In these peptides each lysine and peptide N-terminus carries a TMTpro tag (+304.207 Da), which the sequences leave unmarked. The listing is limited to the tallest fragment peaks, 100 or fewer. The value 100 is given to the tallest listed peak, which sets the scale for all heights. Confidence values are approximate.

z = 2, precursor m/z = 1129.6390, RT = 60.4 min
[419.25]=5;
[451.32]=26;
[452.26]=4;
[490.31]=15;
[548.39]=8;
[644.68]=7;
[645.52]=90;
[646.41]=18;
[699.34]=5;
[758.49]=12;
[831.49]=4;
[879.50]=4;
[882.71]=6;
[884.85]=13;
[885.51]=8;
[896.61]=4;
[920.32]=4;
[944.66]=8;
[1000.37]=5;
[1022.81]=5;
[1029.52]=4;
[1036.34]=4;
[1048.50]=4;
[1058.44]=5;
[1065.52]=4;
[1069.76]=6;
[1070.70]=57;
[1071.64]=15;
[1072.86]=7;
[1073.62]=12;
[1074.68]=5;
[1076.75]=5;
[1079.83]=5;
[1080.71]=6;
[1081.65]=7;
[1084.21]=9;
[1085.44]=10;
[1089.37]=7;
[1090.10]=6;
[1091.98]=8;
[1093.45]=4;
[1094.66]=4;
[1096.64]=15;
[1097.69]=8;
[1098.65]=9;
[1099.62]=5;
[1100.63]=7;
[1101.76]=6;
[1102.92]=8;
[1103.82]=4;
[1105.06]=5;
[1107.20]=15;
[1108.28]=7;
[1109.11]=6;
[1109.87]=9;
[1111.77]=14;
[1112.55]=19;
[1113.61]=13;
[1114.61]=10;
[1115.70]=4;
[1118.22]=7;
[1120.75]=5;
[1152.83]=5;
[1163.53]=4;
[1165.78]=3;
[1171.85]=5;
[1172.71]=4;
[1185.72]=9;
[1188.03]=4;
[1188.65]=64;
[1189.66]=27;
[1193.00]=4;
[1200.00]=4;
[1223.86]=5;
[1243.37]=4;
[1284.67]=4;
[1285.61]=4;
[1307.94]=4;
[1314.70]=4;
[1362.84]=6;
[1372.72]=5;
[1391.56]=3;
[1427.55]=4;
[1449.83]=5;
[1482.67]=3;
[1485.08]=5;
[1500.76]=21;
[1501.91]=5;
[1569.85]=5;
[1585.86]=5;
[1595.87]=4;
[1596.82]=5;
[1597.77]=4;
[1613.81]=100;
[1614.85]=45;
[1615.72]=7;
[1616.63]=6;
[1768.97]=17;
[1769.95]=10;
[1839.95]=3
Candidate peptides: {"NAPPFLEDPSQLPPK": "99%"}
Mods: only the fixed ones; Monoisotopic mass: 2257.2604 Da; Mass error: +1.4 ppm; Matched intensity: 61%; Backbone bonds with an ion: 12 of 14; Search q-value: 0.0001; Protein: Mitochondrial import inner membrane translocase subunit Tim17-B (TIMM17B, O60830); Stretches of unproven order: P3-F5
Identified fragments: b12 1613.81; y3 645.52; b8 1188.65; y7 1070.70; b12 13C 1614.85; b8 13C 1189.66; y1 451.32; b11 1500.76; y3 13C 646.41; y13 1768.97; b2 490.31; y7 13C 1071.64; y13^2+ 884.85; b7 1073.62; y4 758.49; y13 13C 1769.95; y8 1185.72; y2 548.39; b6 944.66; precursor-H2O^2+ 1120.75; b12-NH3 1596.82; b11 13C 1501.91; b1 419.25; a12 1585.86; b10 1372.72; b7 13C 1074.68; y9 1314.70; b12-H2O 1595.87; b9 1285.61; b12-NH3 13C 1597.77; b5 831.49; y1 13C 452.26; y14 1839.95; b11-H2O 1482.67

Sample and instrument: Sample organism: Homo sapiens. Peptides were produced with trypsin as the protease. MS2 spectra: CID, acquired on Orbitrap Fusion Lumos. Low-resolution MS/MS; allow 0.5 m/z on fragment masses.